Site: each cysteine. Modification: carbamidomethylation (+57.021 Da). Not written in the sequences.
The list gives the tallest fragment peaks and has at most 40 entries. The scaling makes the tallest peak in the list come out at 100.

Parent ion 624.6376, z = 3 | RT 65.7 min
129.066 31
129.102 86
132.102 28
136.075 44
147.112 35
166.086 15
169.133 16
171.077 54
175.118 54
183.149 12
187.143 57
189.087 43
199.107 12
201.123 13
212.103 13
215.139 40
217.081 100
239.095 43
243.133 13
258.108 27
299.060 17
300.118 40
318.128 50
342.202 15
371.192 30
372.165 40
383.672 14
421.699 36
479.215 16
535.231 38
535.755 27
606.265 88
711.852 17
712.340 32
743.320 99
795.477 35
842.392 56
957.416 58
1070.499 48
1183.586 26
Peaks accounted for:
y1 +R	175.12
y4 +ACE	535.23
y5 +A	606.27
y6 +H	743.32
y6^2	372.17
y7 +V	842.39
y7^2	421.70
y8 +D	957.42
y8^2	479.22
y9 +L	1070.50
y9^2	535.76
y10 +L	1183.59
b2 +TD	217.08
b3 +T	318.13
y12-NH3^2	712.34
b3-H2O	300.12
a2	189.09
int. TL-CO	187.14
int. TL	215.14
int. EL	243.13
int. QE	258.11
int. LLD	342.20
int. LQE	371.19
Peptide call: TDTLQELLDVHAACER picked at isotope +1 - 0.90
Modified residues: only the fixed ones; Elemental formula: C77H127N23O29S; Theoretical neutral mass: 1869.8891 Da; Matched intensity: 68%; Cleavages seen: 10 of 15; Precursor neutral mass: 1870.891 Da (M+1 peak); Order taken from the database: T1-D2, L4-E6, A13-E15

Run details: The sample comes from Homo sapiens. Recorded for this sample: clinical group: rheumatoid arthritis; material: CD4+ T cells; method: LC-MS/MS Q Exactive. Fragmentation: HCD.